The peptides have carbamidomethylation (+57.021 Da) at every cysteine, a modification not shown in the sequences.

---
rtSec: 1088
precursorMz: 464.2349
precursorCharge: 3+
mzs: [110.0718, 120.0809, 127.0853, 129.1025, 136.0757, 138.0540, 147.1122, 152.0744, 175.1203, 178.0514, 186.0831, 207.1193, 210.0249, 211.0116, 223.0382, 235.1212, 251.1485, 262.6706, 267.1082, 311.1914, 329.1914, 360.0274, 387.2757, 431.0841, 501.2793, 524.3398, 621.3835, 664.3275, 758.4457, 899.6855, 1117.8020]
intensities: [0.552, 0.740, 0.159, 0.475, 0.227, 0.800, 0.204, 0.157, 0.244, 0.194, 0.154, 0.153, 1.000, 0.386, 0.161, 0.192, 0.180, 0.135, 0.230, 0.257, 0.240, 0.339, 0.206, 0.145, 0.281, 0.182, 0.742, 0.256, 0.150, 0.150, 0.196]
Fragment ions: 175.1203 y1 +R; 387.2757 y3 +IV; 524.3398 y4 +H; 262.6706 y4(2+); 621.3835 y5 +P; 311.1914 y5(2+); 758.4457 y6 +H; 110.0718 Imm-H
Suggested sequence: AM(+15.99)ADLDHPHIVR (prob. 0.90)
PTMs: oxidation on M2
Chemical formula: C59H95N19O18S
Theoretical neutral mass: 1389.6823 Da
Share of listed intensity explained: 26%
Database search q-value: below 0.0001

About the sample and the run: Species listed for the study: Streptococcus pneumoniae TIGR4 and Streptococcus pneumoniae D39. Experimental condition: strain: TIGR4; genotype: wild type; material: cell lysate; extract: size-exclusion fractions 4-5, >10 kDa, SDS-PAGE band. Digest: trypsin. For these measurements the instrument was Q Exactive HF.